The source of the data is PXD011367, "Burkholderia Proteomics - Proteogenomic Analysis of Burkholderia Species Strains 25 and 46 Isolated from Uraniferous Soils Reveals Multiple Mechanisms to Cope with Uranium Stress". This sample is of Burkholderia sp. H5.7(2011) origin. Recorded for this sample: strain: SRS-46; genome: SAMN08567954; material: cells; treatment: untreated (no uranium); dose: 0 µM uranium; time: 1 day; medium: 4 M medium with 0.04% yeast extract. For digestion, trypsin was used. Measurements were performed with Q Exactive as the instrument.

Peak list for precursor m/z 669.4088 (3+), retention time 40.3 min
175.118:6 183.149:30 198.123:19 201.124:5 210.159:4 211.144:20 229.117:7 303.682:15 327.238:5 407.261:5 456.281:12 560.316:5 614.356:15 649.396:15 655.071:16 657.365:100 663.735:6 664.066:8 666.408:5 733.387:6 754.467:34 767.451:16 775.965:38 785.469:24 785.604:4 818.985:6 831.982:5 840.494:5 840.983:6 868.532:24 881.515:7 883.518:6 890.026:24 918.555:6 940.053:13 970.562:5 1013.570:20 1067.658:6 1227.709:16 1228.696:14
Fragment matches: 175.118 is y1+, 201.124 is internal-SL, 210.159 is b2-H2O+, 211.144 is b2-NH3+, 229.117 is internal-VE, 327.238 is b3+, 456.281 is b4+, 560.316 is y5+, 614.356 is y11++, 649.396 is b6-NH3+, 657.365 is y6+, 663.735 is parent-NH3+++, 664.066 is parent-NH3+++ 13C, 666.408 is b6+, 767.451 is y7-H2O+, 775.965 is y14++, 785.469 is y7+, 831.982 is y15-NH3++, 840.494 is y15++, 881.515 is y16-NH3++, 890.026 is y16++, 1013.570 is y9+, 1227.709 is y11+
Hits:
#1 KVVEPLITLGK(+43.01)KPSLANR	0.80
Observed mass: 2005.205 Da